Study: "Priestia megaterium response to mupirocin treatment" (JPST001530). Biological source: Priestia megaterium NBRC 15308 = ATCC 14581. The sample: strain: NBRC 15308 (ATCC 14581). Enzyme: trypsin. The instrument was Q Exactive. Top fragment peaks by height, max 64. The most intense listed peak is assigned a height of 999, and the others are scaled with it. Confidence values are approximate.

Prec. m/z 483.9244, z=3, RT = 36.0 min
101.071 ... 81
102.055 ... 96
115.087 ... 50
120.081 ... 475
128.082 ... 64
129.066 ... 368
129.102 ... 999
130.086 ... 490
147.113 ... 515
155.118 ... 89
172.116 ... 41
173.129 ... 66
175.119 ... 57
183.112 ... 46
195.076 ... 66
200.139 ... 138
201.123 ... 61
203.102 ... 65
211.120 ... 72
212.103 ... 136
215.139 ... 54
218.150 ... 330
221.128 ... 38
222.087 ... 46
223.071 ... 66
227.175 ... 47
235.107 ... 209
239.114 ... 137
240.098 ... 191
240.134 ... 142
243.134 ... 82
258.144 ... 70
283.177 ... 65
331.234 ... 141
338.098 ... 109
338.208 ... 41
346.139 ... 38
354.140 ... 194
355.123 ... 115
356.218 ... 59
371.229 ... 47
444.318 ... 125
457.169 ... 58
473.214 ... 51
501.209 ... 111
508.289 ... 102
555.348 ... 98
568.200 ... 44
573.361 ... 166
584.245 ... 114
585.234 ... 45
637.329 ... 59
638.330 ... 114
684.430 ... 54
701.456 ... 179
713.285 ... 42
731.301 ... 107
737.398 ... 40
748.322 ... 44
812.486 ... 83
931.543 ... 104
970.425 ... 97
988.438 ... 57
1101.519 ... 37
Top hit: QQDFTEKELLAK (prob. 99%)
Mods: none; Molecular formula: C64H104N16O22; Monoisotopic mass: 1448.7511 Da; Intensity explained: 69%; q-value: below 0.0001; Protein: ATP-dependent Clp protease ATP-binding subunit ClpX (clpX, A0A0B6AP09); Location: 272-283; Measured neutral mass: 1448.751 Da; Residues the ladder does not order: Q1-F4, T5-E6
Fragment assignments: y1 at 147.113, y2 at 218.150, y3 at 331.234, y4 at 444.318, y5 at 573.361, y6 at 701.456, y8 at 931.543, y1-H2O at 129.102, y1-NH3 at 130.086, y2-H2O at 200.139, y2-NH3 at 201.123, y5-H2O at 555.348, y6-NH3 at 684.430, y7-H2O at 812.486, b2-H2O at 239.114, b2-NH3 at 240.098, b3-H2O at 354.140, b3-NH3 at 355.123, b4-H2O at 501.209, b6-H2O at 731.301, b8-H2O at 988.438, b9-H2O at 1101.519, a1 at 101.071, int(EL-CO) at 215.139, int(LL) at 227.175, int(EK-H2O) at 240.134, int(EL) at 243.134, int(EK) at 258.144, int(ELL-H2O) at 338.208, int(ELL) at 356.218, int(KEL) at 371.229, immonium E at 102.055, immonium F at 120.081